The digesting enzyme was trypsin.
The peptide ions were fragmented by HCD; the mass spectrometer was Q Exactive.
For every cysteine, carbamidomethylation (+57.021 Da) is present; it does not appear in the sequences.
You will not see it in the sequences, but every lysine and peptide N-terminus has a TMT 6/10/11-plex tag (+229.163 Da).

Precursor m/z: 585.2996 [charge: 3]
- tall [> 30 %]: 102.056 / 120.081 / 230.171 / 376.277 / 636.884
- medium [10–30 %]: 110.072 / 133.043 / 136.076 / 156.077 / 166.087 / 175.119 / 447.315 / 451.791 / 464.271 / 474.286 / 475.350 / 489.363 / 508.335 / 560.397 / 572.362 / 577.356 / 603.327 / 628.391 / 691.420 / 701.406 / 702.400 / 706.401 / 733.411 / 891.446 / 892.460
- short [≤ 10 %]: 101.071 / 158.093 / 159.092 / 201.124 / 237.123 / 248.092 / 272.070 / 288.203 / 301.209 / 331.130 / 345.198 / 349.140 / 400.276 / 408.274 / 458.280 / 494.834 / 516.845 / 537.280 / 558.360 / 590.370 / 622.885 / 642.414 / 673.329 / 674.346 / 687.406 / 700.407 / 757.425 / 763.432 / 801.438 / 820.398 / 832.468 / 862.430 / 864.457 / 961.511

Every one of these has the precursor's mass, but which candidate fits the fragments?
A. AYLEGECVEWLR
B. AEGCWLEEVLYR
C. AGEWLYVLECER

A - AYLEGECVEWLR.

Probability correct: 0.99
Peak annotations:
ion	m/z
y1	175.119
y2	288.203
y3	474.286
y4	603.327
y5	702.400
y6	862.430
b1	301.209
b2	464.271
b3	577.356
b4	706.401
b5	763.432
b6	892.460
y1-NH3	158.093
Imm-E	102.056
Imm-C(cam)	133.043
Imm-Y	136.076
Imm-W	159.092
cleaved tag	230.171